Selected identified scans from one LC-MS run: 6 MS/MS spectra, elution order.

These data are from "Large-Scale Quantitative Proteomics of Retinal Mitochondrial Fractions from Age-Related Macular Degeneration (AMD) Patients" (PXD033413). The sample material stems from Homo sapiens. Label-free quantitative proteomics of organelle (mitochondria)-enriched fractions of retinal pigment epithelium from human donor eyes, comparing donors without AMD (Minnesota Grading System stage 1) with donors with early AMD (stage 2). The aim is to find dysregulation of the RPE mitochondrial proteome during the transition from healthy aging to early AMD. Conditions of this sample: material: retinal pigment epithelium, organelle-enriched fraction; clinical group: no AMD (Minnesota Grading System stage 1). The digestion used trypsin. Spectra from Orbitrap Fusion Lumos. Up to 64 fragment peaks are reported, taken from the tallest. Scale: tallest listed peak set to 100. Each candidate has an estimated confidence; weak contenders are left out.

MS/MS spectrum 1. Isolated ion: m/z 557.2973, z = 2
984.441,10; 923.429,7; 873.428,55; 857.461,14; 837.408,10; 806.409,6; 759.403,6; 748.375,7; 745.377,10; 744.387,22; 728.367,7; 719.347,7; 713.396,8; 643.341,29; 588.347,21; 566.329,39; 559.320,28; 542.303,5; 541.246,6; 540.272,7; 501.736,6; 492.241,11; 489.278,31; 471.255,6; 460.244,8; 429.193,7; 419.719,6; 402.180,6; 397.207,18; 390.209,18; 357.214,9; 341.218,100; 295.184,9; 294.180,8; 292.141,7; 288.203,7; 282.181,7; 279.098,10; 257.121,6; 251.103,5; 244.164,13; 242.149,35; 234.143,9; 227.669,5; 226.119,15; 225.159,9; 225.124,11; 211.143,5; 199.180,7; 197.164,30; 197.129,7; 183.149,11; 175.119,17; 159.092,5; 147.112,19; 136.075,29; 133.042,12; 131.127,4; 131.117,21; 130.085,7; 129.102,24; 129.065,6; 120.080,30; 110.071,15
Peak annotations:
y(1) +R: 175.119
y(2) +L: 288.203
y(5) +PEE: 643.341
y(6) +T: 744.387
y(7) +L: 857.461
b(2) +GA: 129.065
b(3) +Q: 257.121
b(5) +LT: 471.255
Peptide call: GAQLTPEELR
Chance of being right: 90%
Elemental formula: C47H80N14O17 | Order taken from the database: G1-A2, P6-E8

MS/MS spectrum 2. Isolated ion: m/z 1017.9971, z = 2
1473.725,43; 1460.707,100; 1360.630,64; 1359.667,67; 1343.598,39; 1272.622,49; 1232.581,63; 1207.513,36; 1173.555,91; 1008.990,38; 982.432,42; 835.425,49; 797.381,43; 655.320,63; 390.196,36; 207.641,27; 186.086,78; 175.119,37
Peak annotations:
y(3) +ENK: 390.196
y(5) +HQ: 655.320
y(7) +AA: 797.381
y(10) +TQF: 1173.555
y(11) +V: 1272.622
y(12) +S: 1359.667
y(13) +T: 1460.707
b(2) +AN: 186.086
parent-H2O++: 1008.990
Peptide call: ANFELTSVTQFAAHQENK
Chance of being right: 90%
Elemental formula: C89H135N25O30 | Order taken from the database: A1-N2, F3-L5, T9-F11, H14-Q15, E16-K18

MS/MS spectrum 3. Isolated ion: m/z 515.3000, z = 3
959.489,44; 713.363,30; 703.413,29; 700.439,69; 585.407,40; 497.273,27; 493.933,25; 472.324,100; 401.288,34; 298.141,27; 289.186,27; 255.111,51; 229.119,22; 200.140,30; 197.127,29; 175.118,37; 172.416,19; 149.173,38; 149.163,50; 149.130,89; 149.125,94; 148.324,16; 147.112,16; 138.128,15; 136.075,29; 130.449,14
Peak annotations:
y(1) +R: 175.118
y(3) +LL: 401.288
y(4) +A: 472.324
y(5) +L: 585.407
y(6) +D: 700.439
b(2) +AK: 200.140
b(9): 959.489
b(7)-H2O: 713.363
Peptide call: AKVEAMTLDLALLR
Chance of being right: 90%
Elemental formula: C68H122N18O20S | Order taken from the database: A1-K2, V3-L8

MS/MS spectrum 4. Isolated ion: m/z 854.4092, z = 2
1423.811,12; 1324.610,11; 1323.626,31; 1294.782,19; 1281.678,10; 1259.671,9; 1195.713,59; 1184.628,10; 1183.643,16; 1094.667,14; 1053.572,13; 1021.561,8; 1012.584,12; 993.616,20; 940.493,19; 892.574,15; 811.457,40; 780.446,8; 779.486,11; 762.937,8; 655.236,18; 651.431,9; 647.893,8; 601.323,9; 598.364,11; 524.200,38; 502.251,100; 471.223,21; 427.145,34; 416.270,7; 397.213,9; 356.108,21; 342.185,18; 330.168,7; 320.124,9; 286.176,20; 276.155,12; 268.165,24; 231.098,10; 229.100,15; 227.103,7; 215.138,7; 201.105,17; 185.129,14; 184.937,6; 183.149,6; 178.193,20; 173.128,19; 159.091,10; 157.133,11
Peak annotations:
y(2) +EK: 276.155
y(4) +PE: 502.251
y(5) +V: 601.323
y(7) +PL: 811.457
y(8) +E: 940.493
y(9) +I: 1053.572
y(10) +M: 1184.628
y(11) +P: 1281.678
b(3) +[-17.0265]-QED: 356.108
b(4) +A: 427.145
b(5) +P: 524.200
b(6) +M: 655.236
int. PMI: 342.185
int. PMIE: 471.223
Peptide call: [-17.0265]-QEDAPMIEPLVPEEK
Chance of being right: 99%
Elemental formula: C75H118N16O27S | Order taken from the database: Q1-D3, P9-L10, P12-E13, E14-K15
Apparently also in the isolation window: AITEVTTTLQHILIR, charge 2, m/z 855.00; its peaks: b(2) 185.129, b(3) 286.176, y(5) 651.431, y(6) 779.486, y(7) 892.574, y(8) 993.616, y(9) 1094.667, y(10) 1195.713, y(11) 1294.782

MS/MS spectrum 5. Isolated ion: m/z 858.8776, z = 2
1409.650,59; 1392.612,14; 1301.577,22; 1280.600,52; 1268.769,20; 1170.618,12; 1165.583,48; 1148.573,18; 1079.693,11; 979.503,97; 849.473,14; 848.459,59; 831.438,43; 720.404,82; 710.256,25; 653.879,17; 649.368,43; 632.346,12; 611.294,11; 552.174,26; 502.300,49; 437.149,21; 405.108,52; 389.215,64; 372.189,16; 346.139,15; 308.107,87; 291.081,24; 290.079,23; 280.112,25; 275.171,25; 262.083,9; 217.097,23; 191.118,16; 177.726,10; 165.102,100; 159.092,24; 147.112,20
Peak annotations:
y(1) +K: 147.112
y(3) +GA: 275.171
y(4) +N: 389.215
y(5) +L: 502.300
y(6) +F: 649.368
y(7) +A: 720.404
y(8) +Q: 848.459
y(9) +M: 979.503
y(10) +W: 1165.583
y(11) +D: 1280.600
y(12) +E: 1409.650
b(2) +FC[+57.0215]: 308.107
b(3) +E: 437.149
b(4) +D: 552.174
y(4)-NH3: 372.189
y(6)-NH3: 632.346
y(8)-NH3: 831.438
y(12)-NH3: 1392.612
a(2): 280.112
int. C[+57.0215]E: 290.079
int. C[+57.0215]ED: 405.108
Imm-W: 159.092
Peptide call: FC[+57.0215]EDWMQAFLNGAK
Chance of being right: 99%
Elemental formula: C77H109N19O22S2 | Order taken from the database: F1-C2, G12-A13

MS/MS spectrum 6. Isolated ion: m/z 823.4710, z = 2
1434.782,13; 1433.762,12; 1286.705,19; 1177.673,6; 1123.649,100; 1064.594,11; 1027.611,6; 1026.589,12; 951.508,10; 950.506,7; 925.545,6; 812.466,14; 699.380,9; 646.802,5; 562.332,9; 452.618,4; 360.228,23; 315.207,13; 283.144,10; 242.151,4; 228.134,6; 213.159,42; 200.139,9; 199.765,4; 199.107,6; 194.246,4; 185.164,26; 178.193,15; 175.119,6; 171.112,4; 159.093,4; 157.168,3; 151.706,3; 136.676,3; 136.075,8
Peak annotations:
y(1) +R: 175.119
y(5): 699.380
y(6) +L: 812.466
y(7) +L: 925.545
y(8) +T: 1026.589
y(9) +P: 1123.649
y(9)++: 562.332
y(10) +Y: 1286.705
y(11) +F: 1433.762
b(2) +VL: 213.159
b(3) +F: 360.228
a(2): 185.164
int. PT-CO: 171.112
int. PT: 199.107
Imm-Y: 136.075
Peptide call: VLFYPTLLYTLFR
Chance of being right: 99%
Elemental formula: C84H124N16O18 | Order taken from the database: V1-L2, Y9-F12